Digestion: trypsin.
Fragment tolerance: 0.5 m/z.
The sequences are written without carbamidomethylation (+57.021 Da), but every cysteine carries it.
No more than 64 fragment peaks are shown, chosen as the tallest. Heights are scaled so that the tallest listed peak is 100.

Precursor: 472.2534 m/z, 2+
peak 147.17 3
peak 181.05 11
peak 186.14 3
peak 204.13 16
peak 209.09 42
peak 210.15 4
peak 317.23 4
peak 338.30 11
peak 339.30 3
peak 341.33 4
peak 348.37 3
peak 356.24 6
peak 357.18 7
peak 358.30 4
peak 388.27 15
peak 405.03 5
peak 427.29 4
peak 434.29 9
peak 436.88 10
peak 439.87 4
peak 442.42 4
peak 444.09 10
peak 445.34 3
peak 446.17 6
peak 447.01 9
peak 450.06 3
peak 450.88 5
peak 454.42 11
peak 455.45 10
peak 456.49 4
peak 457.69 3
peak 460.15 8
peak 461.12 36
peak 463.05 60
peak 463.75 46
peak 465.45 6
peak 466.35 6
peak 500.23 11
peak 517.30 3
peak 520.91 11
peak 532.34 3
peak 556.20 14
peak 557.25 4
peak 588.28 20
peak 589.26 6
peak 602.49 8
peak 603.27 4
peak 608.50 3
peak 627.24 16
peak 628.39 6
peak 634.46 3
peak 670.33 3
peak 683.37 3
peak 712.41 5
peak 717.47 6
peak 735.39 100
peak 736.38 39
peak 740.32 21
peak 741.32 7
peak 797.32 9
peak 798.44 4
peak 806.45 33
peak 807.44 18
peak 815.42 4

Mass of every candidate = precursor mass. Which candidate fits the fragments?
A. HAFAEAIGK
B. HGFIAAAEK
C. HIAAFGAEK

The answer is A. The matched b and y ions number 15 for A, 5 for B and 3 for C.

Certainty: high, 99%
Fragment matches: 147.17 (y1), 204.13 (y2), 317.23 (y3), 388.27 (y4), 517.30 (y5), 588.28 (y6), 735.39 (y7), 806.45 (y8), 209.09 (b2), 356.24 (b3), 427.29 (b4), 556.20 (b5), 627.24 (b6), 740.32 (b7), 797.32 (b8), 186.14 (y2-H2O), 500.23 (y5-NH3), 181.05 (a2), 463.05 (precursor-H2O(2+)), 557.25 (b5 13C), 589.26 (y6 13C), 628.39 (b6 13C), 736.38 (y7 13C), 741.32 (b7 13C), 798.44 (b8 13C), 807.44 (y8 13C)